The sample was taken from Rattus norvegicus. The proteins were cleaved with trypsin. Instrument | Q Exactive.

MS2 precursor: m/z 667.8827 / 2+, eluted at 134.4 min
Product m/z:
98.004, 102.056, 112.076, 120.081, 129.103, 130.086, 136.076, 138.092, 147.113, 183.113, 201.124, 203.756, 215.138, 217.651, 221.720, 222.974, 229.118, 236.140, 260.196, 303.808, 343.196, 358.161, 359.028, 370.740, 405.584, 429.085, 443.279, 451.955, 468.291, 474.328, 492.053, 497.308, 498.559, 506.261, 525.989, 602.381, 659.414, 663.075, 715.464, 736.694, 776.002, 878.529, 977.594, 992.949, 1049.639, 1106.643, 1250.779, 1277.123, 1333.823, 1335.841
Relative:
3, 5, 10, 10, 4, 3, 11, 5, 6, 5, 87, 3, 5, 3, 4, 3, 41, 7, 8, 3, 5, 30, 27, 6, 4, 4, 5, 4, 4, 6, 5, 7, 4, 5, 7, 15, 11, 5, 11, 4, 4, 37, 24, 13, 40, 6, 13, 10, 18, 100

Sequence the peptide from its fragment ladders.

The neutral mass of the precursor (m/z 667.8827, 2+) is 1333.751 Da.

y fragments, read from the C-terminus, starting with one water and one proton (19.018):
y1 147.113: +128.095 = K
y2 260.196: +113.083 = L/I
y4 474.328: +214.132 = possibly L/I + T
y5 602.381: +128.053 = Q
y6 715.464: +113.083 = L/I
y7 878.529: +163.065 = Y
y8 977.594: +99.065 = V
y9 1106.643: +129.049 = E
Interval from the last y ion to the full peptide (MH+): 228.12 = possibly D + L/I, or E + V

b series from the N-terminal end, starting value H+ (1.007):
b2 229.118: +228.111 = possibly D + L/I, or E + V, or M + P
b3 358.161: +129.043 = E

So far the sequence reads <228.111>EVYLQ<214.132>LK, with masses in place of the unread parts. L is written for L/I.

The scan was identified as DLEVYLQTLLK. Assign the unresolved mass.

DL weighs 228.111, for the gap of 228.111.
TL weighs 214.132, for the gap of 214.132.
The peptide's calculated mass is 1333.749 Da.

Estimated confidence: confident
Marked peaks:
m/z 102.056: Imm-E
m/z 129.103: y1-H2O+
m/z 130.086: y1-NH3+
m/z 136.076: Imm-Y
m/z 147.113: y1+
m/z 201.124: a2+
m/z 215.138: internal-TL
m/z 229.118: b2+
m/z 260.196: y2+
m/z 343.196: internal-LQT
m/z 358.161: b3+
m/z 474.328: y4+
m/z 506.261: internal-YLQT
m/z 602.381: y5+
m/z 715.464: y6+
m/z 878.529: y7+
m/z 977.594: y8+
m/z 1106.643: y9+